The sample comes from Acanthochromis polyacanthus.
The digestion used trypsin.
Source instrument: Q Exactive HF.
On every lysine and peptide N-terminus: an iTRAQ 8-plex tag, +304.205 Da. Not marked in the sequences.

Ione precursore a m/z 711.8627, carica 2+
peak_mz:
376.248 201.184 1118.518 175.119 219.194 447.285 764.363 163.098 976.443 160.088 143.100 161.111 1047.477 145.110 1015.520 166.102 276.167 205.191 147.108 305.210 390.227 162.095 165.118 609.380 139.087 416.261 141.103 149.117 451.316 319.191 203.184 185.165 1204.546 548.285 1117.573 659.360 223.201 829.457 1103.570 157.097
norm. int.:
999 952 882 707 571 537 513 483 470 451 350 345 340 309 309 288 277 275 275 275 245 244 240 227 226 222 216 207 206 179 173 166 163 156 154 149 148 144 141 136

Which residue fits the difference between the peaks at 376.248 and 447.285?
Taking the difference yields 71.037, in agreement with alanine (A), residue mass 71.037.

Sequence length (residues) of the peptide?
It contains 10 residues.

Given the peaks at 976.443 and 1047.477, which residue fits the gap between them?
Measured gap 71.034 versus residue mass 71.037: a match to alanine (A).

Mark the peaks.
175.12 [y(1)] | 548.29 [y(4)] | 764.36 [y(6)] | 976.44 [y(8)] | 1047.48 [y(9)] | 376.25 [b(1)] | 447.29 [b(2)] | 659.36 [b(4)] | 305.21 [whole tag]

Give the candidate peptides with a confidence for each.
AAPDSEEMLR [confident]

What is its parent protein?
Mitochondrial fission factor (A0A3Q1GQU2), residues 108 to 117; it is shared, with other genes numbering 1.

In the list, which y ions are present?
y1, y4, y6, y8 and y9.

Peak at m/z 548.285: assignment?
m/z 548.285: y(4), the last 4 residues (EMLR), charge 1+.